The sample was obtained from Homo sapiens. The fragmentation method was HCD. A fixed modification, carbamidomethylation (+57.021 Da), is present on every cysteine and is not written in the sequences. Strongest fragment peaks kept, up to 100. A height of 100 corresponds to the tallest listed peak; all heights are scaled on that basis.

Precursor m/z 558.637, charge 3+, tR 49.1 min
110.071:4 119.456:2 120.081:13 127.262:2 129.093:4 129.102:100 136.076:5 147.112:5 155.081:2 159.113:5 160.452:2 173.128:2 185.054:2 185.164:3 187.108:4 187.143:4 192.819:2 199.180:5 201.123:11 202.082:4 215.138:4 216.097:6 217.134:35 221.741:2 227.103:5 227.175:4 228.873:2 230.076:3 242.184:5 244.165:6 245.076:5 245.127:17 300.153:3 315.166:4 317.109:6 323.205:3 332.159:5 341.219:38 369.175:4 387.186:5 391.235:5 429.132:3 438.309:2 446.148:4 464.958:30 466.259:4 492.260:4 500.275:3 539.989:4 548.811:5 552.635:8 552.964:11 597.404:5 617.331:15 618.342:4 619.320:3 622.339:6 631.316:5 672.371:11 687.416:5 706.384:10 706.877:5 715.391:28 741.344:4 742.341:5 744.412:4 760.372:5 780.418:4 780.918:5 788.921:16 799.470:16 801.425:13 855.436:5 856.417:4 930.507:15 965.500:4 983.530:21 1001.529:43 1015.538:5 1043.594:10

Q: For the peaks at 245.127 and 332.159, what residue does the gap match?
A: Gap 87.032: serine (S), residue mass 87.032.

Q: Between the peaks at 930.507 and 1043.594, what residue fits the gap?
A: The spacing of 113.087 matches leucine or isoleucine (L/I), whose residue mass is 113.084.

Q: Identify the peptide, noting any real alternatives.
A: PFSVEALMSDKKPPK (prob. 99%)

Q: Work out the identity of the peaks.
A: 120.081 (immonium F), 129.102 (y1-H2O), 147.112 (y1), 217.134 (a2), 244.165 (y2), 245.127 (b2), 300.153 (internal-VEA), 323.205 (y3-H2O), 332.159 (b3), 341.219 (y3), 387.186 (internal-SVEA), 391.235 (y7-H2O++), 548.811 (y10-H2O++), 552.635 (precursor-H2O+++), 552.964 (precursor-NH3+++), 597.404 (y5), 622.339 (y11++), 631.316 (b6), 706.384 (y13-H2O++), 706.877 (b13-H2O++), 715.391 (y13++), 780.418 (y14-NH3++), 780.918 (y14-NH3++ isotope), 788.921 (y14++), 799.470 (y7), 930.507 (y8), 1043.594 (y9)

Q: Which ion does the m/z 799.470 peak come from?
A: The m/z 799.470 peak is y7, meaning the last 7 residues (SDKKPPK), charge 1+.